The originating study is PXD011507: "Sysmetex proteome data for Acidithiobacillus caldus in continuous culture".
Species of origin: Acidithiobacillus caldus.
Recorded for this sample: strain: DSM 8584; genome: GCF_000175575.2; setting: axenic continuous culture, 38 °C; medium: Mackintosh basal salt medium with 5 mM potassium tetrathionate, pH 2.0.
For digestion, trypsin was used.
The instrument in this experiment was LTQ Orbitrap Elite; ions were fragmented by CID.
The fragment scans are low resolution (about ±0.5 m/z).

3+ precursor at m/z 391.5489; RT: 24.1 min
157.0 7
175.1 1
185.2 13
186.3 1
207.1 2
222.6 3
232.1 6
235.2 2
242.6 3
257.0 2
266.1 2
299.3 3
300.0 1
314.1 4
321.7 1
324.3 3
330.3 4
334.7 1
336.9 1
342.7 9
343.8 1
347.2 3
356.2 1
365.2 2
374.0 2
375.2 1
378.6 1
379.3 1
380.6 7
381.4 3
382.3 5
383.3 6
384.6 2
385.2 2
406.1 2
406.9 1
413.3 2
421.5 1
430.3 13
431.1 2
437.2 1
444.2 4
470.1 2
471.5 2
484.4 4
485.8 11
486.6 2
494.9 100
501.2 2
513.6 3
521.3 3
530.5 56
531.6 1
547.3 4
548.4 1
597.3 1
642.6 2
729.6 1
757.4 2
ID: IAEVTKSPDGR - near certain
Formula: C49H85N15O18; Backbone bonds with an ion: 7 of 10; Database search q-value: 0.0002; Precursor neutral mass: 1171.625 Da; Order taken from the database: T5-S7, G10-R11
Fragment matches: 494.9 y9 2+, 530.5 y10 2+, 185.2 b2, 430.3 y8 2+, 485.8 y9-H2O 2+, 380.6 y7 2+, 232.1 y2, 444.2 y4, 314.1 b3, 347.2 y3, 222.6 y4 2+, 521.3 y10-H2O 2+